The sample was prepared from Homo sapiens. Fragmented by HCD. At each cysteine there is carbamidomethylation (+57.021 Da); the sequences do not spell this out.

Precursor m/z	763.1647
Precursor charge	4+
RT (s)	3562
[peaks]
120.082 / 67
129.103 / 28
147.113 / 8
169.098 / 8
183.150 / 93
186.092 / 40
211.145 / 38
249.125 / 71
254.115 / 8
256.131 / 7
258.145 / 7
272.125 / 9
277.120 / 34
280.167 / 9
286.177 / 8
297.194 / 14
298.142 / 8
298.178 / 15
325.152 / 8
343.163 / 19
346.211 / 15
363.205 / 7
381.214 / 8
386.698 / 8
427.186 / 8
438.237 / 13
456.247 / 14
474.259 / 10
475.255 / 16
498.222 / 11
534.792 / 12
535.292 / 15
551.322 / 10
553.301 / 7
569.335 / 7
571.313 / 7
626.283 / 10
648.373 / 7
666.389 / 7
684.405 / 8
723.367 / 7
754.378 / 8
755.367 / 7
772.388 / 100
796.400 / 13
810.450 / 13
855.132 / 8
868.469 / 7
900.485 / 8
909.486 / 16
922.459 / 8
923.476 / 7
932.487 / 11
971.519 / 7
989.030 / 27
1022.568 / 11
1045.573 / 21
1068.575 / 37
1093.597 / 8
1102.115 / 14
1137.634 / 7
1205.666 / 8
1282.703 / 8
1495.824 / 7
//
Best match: FEPLSTTALILEDRPANLPAKPAEEAQK, firm, 99%
Calculated monoisotopic mass: 3048.6132 Da | Share of listed intensity explained: 76% | Bond coverage: 16 of 27 | Protein: TBC1 domain family member 14 (TBC1D14, Q9P2M4) | Residues: 306-333 | Taxon: Homo sapiens | Measured neutral mass: 3048.630 Da | Order not fixed by the main ion series: F1-E2, P3-L4, S5-T7, E12-D13, R14-P15, A16-L18, P22-E24, A26-Q27
Assignments:
* 147.11 = y1
* 346.21 = y3
* 475.26 = y4
* 772.39 = y7
* 386.70 = y7²⁺
* 900.49 = y8
* 971.52 = y9
* 1068.58 = y10
* 534.79 = y10²⁺
* 456.25 = y13³⁺
* 810.45 = y15²⁺
* 932.49 = y17²⁺
* 989.03 = y18²⁺
* 1045.57 = y19²⁺
* 1102.12 = y20²⁺
* 1137.63 = y21²⁺
* 855.13 = y24³⁺
* 277.12 = b2
* 129.10 = y1-H2O
* 258.15 = y2-NH3
* 754.38 = y7-H2O
* 755.37 = y7-NH3
* 923.48 = y17-H2O²⁺
* 1093.60 = y20-NH3²⁺
* 249.13 = a2
* 169.10 = internal PA
* 183.15 = internal PL-CO
* 211.15 = internal PL
* 280.17 = internal PLS-H2O
* 286.18 = internal TAL
* 297.19 = internal PAK
* 298.14 = internal PAE
* 298.18 = internal PLS
* 427.19 = internal PAEE
* 498.22 = internal PAEEA
* 571.31 = internal PLSTTA
* 626.28 = internal PAEEAQ
* 120.08 = imm F
* 535.29 = y10²⁺ 13C